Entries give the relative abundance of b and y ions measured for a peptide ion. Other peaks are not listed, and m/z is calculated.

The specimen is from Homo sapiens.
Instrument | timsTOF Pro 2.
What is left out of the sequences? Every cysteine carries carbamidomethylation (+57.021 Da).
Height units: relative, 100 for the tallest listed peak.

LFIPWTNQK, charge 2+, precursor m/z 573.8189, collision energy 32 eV
mz:261.16 ab:42 [b2]; mz:275.17 ab:8 [y2]; mz:374.24 ab:10 [b3]; mz:389.21 ab:18 [y3]; mz:490.26 ab:43 [y4]; mz:676.34 ab:19 [y5]; mz:758.42 ab:16 [b6]; mz:773.39 ab:100 [y6];
mz:886.48 ab:8 [y7]

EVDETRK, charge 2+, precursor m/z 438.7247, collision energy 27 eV
mz:303.21 ab:8 [y2]; mz:344.15 ab:5 [b3]; mz:404.26 ab:23 [y3]; mz:533.30 ab:35 [y4]; mz:648.33 ab:100 [y5]; mz:730.34 ab:10 [b6]; mz:747.40 ab:10 [y6]

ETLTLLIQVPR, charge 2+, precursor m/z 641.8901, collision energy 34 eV
mz:272.17 ab:43 [y2]; mz:344.18 ab:16 [b3]; mz:371.24 ab:15 [y3]; mz:445.23 ab:25 [b4]; mz:499.30 ab:46 [y4]; mz:558.31 ab:4 [b5]; mz:612.38 ab:100 [y5]; mz:671.40 ab:4 [b6];
mz:725.47 ab:68 [y6]; mz:838.55 ab:17 [y7]; mz:939.60 ab:22 [y8]; mz:1011.61 ab:9 [b9]; mz:1052.68 ab:14 [y9]

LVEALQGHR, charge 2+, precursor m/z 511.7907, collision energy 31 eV
mz:213.16 ab:27 [b2]; mz:312.18 ab:27 [y2]; mz:342.20 ab:10 [b3]; mz:369.20 ab:26 [y3]; mz:413.24 ab:48 [b4]; mz:497.26 ab:92 [y4]; mz:610.34 ab:78 [y5]; mz:681.38 ab:100 [y6];
mz:810.42 ab:99 [y7]; mz:909.49 ab:37 [y8]

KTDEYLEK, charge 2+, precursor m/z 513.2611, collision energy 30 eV
mz:276.16 ab:55 [y2]; mz:345.18 ab:78 [b3]; mz:389.24 ab:73 [y3]; mz:474.22 ab:100 [b4]; mz:637.28 ab:45 [b5]; mz:750.37 ab:61 [b6]; mz:796.37 ab:92 [y6]; mz:879.41 ab:88 [b7];
mz:897.42 ab:24 [y7]

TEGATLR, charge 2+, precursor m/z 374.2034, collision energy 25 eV
mz:231.10 ab:12 [b2]; mz:288.12 ab:6 [b3]; mz:288.20 ab:6 [y2]; mz:359.16 ab:7 [b4]; mz:389.25 ab:10 [y3]; mz:460.29 ab:14 [y4]; mz:517.31 ab:100 [y5]; mz:646.35 ab:19 [y6]

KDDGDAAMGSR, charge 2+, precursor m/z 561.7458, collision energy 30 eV
mz:244.13 ab:12 [b2]; mz:319.17 ab:56 [y3]; mz:359.16 ab:66 [b3]; mz:416.18 ab:17 [b4]; mz:450.21 ab:11 [y4]; mz:521.25 ab:100 [y5]; mz:531.20 ab:64 [b5]; mz:592.29 ab:84 [y6];
mz:602.24 ab:21 [b6]; mz:673.28 ab:11 [b7]; mz:707.31 ab:34 [y7]; mz:764.34 ab:60 [y8]; mz:804.32 ab:16 [b8]; mz:861.34 ab:14 [b9]; mz:879.36 ab:64 [y9]; mz:948.37 ab:4 [b10];
mz:994.39 ab:95 [y10]

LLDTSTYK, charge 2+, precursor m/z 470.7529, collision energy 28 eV
mz:227.18 ab:10 [b2]; mz:310.18 ab:16 [y2]; mz:342.20 ab:6 [b3]; mz:411.22 ab:15 [y3]; mz:443.25 ab:5 [b4]; mz:498.26 ab:19 [y4]; mz:530.28 ab:5 [b5]; mz:599.30 ab:24 [y5];
mz:631.33 ab:8 [b6]; mz:714.33 ab:100 [y6]; mz:827.41 ab:35 [y7]

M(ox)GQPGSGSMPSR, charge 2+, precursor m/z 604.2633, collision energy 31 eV
mz:333.12 ab:100 [b3]; mz:359.20 ab:28 [y3]; mz:574.23 ab:29 [b6]; mz:634.30 ab:34 [y6]; mz:721.33 ab:46 [y7]; mz:778.35 ab:28 [y8]; mz:875.40 ab:70 [y9]

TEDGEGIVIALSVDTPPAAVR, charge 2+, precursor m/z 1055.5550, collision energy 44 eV
mz:274.19 ab:47 [y2]; mz:345.22 ab:42 [y3]; mz:416.26 ab:49 [y4]; mz:513.31 ab:100 [y5]; mz:532.19 ab:55 [b5]; mz:610.37 ab:42 [y6]; mz:702.29 ab:73 [b7]; mz:711.41 ab:56 [y7];
mz:801.36 ab:42 [b8]; mz:826.44 ab:18 [y8]; mz:914.45 ab:25 [b9]; mz:1012.54 ab:49 [y10]; mz:1196.66 ab:45 [y12]; mz:1309.75 ab:40 [y13]